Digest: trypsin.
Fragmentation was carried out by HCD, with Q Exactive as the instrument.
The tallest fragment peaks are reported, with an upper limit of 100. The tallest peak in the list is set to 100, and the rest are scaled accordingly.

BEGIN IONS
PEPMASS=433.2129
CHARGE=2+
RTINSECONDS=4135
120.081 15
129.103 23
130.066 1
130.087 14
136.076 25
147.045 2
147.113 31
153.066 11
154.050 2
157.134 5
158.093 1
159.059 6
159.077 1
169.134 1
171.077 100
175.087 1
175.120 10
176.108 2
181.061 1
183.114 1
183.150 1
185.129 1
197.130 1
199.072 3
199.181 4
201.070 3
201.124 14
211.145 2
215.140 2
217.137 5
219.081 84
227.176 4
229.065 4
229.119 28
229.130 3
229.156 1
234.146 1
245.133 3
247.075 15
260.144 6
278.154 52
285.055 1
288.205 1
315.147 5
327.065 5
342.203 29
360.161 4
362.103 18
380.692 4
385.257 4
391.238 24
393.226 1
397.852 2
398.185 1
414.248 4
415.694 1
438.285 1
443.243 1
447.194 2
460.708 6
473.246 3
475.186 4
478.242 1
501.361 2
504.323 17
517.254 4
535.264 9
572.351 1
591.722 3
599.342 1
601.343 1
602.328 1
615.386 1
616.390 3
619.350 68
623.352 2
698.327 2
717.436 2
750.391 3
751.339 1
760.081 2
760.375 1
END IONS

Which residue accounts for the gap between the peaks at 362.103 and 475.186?
The residue matching the gap of 113.083 is leucine or isoleucine (L/I), residue mass 113.084.

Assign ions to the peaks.
129.103: y(1)-H2O+; 130.087: y(1)-NH3+; 147.113: y(1)+; 199.181: internal-II-CO; 201.124: internal-DI-CO; 217.137: internal-IM-CO; 219.081: a(2)+; 227.176: internal-II; 229.065: b(2)-H2O+; 229.119: internal-DI; 245.133: internal-IM; 247.075: b(2)+; 260.144: y(2)-H2O+; 278.154: y(2)+; 342.203: internal-DII; 360.161: internal-MDI; 362.103: b(3)+; 391.238: y(3)+; 447.194: a(4)+; 473.246: internal-MDII; 475.186: b(4)+; 504.323: y(4)+; 601.343: y(5)-H2O+; 602.328: y(5)-NH3+; 619.350: y(5)+; 750.391: y(6)+

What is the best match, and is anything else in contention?
DMDIIMK, almost certain, 99%

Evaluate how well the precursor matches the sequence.
Calc. m/z 433.2115, error +3.2 ppm.

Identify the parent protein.
Serine/threonine-protein kinase RIO1 (RIOK1, Q9BRS2), residues 443 to 449.

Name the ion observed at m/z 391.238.
The peak at m/z 391.238 is y(3)+: the last 3 residues (IMK), charge 1+.

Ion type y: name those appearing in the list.
y1, y2, y3, y4, y5 and y6.